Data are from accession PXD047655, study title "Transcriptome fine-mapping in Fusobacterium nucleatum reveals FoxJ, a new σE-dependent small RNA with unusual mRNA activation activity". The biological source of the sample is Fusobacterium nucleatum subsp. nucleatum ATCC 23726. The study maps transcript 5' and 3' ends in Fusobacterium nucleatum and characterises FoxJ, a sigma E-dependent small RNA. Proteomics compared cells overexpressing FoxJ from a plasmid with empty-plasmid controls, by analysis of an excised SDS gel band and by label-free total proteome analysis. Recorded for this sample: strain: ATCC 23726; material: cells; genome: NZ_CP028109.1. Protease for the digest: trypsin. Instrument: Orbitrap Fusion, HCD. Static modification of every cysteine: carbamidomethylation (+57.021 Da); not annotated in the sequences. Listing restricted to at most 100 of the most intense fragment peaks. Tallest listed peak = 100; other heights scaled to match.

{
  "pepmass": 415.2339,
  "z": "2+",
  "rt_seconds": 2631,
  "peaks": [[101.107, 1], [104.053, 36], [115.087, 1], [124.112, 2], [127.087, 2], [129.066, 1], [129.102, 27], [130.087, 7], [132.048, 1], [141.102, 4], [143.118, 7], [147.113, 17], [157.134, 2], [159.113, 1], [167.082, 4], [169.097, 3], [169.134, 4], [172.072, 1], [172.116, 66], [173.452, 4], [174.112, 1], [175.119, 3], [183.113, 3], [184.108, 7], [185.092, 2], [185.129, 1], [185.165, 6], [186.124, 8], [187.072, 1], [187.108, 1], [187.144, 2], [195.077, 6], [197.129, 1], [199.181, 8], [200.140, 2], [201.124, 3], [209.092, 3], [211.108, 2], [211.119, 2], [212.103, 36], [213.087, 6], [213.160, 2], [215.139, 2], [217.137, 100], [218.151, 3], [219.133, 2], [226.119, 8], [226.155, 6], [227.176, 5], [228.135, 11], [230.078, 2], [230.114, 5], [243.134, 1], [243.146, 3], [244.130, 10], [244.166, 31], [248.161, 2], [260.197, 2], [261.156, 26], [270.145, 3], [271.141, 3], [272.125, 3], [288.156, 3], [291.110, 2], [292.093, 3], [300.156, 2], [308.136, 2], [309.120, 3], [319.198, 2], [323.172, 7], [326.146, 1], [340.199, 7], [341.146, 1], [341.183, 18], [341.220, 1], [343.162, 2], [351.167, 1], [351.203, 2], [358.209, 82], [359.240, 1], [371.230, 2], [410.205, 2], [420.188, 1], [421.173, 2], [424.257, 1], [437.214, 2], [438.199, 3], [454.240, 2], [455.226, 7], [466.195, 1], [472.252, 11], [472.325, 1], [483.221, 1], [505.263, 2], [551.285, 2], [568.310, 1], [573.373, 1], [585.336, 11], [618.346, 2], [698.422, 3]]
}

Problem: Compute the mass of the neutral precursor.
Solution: Multiplying (m/z − 1.00728) by 2 gives a neutral mass of 828.453 Da.

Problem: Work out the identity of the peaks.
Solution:
  147.113 y1 +K
  261.156 y2 +N
  585.336 y5 +LNP
  698.422 y6 +I
  129.102 y1-H2O
  130.087 y1-NH3
  243.146 y2-H2O
  244.130 y2-NH3
  340.199 y3-H2O
  341.183 y3-NH3
  454.240 y4-H2O
  568.310 y5-NH3
  217.137 a2
  184.108 internal NP-CO
  199.181 internal IL-CO
  200.140 internal LN-CO
  212.103 internal NP
  227.176 internal IL
  228.135 internal LN
  326.146 internal NPN
  341.220 internal ILN
  101.107 imm(K)
  104.053 imm(M)

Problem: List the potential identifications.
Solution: MILNPNK [firm, 99%]

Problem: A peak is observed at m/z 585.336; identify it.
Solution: m/z 585.336, ion y5, the last 5 residues (LNPNK), charge 1+.

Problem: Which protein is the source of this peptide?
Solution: Putative glycolate oxidase, subunit GlcD (glcD, D5REL4), residues 464 to 470.

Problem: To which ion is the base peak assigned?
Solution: The peak at m/z 217.137 is assigned to a2, which represents the first 2 residues (MI), charge 1+, minus CO.